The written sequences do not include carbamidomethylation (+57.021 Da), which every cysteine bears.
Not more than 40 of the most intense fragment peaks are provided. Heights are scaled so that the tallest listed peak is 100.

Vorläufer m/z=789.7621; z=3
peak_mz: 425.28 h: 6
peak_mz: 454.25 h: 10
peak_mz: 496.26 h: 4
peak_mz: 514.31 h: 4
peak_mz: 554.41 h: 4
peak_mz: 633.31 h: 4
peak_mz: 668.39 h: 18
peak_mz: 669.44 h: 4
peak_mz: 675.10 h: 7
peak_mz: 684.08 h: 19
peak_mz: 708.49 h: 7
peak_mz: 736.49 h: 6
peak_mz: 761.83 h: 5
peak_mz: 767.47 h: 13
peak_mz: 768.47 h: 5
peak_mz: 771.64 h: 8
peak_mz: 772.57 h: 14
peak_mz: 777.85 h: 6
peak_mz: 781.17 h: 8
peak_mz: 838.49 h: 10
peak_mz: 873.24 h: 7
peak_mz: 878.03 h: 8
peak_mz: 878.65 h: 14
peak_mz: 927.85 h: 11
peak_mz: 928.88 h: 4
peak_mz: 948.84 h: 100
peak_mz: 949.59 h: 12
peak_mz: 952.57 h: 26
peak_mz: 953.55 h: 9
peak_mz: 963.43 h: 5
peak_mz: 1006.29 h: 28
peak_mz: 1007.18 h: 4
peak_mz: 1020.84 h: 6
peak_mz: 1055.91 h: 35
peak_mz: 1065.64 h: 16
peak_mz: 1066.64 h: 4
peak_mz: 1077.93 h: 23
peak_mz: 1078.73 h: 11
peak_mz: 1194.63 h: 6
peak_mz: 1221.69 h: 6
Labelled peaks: 708.49 -> y6, 878.65 -> y8 +GL, 684.08 -> y12++, 948.84 -> y16++, 1006.29 -> y17++ +D, 1055.91 -> y18++ +V, 454.25 -> b4-H2O, 736.49 -> b12-H2O++
Interpretation: EKVDPYLRPLYDGLYTVLGR
Certainty: 0.90
Calculated mass: 2366.2634 Da
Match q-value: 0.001
Organism: Staphylococcus aureus
Order taken from the database: E1-K2, P5-R8, P9-D12, G13-L14, Y15-R20

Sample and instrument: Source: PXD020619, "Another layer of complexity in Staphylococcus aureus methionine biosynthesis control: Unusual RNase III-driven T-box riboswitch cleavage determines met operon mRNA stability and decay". The analysed material came from Staphylococcus aureus subsp. aureus str. Newman. Sample details: strain: Newman; material: cells; medium: chemically defined medium without methionine; treatment: methionine addition after methionine deprivation; dose: 10 mM methionine. Proteins were subjected to digestion with trypsin. Low-resolution MS/MS; allow 0.5 m/z on fragment masses.